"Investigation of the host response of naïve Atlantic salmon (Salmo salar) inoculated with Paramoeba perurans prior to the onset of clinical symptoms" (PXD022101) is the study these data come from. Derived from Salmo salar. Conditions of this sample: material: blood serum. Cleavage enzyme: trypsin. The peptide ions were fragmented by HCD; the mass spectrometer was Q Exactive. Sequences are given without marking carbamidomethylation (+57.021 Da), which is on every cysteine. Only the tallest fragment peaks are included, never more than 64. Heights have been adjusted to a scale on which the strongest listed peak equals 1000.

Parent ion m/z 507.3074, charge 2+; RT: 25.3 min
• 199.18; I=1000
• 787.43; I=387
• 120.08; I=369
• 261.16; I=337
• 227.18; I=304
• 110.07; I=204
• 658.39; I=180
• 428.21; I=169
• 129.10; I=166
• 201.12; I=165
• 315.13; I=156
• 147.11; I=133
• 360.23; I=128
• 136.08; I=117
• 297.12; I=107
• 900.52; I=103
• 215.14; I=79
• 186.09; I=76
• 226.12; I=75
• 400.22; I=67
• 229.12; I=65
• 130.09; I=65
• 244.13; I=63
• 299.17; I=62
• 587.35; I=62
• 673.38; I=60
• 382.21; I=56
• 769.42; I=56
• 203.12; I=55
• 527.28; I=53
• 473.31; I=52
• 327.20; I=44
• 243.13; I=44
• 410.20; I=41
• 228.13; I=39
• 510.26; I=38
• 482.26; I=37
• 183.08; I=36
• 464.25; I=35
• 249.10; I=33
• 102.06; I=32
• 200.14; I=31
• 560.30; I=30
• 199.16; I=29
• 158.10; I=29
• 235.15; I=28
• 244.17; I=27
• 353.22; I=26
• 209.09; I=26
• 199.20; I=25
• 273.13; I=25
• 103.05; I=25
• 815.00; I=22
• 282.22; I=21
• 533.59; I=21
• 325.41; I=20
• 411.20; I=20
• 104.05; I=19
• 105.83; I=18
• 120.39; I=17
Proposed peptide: LLEANLVNK (confidence 0.90)
Modifications: none
Precursor error: +8.4 ppm
Intensity explained: 67%
Bonds covered: 8 of 8
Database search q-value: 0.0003
Protein: Apolipoprotein B-100 isoform X1 (apobb.1, A0A1S3M8X5)
Organism: Salmo salar
Residues whose order the peaks leave open: none
What each peak is:
147.11	y1 +K
261.16	y2 +N
360.23	y3 +V
473.31	y4 +L
587.35	y5 +N
658.39	y6 +A
787.43	y7 +E
900.52	y8 +L
227.18	b2 +LL
129.10	y1-H2O
130.09	y1-NH3
244.13	y2-NH3
769.42	y7-H2O
199.18	a2
186.09	AN internal
200.14	NL-CO internal
215.14	LE-CO internal
228.13	NL internal
243.13	LE internal
297.12	EAN-H2O internal
299.17	ANL internal
315.13	EAN internal
327.20	NLV internal
428.21	LEAN internal
102.06	immonium E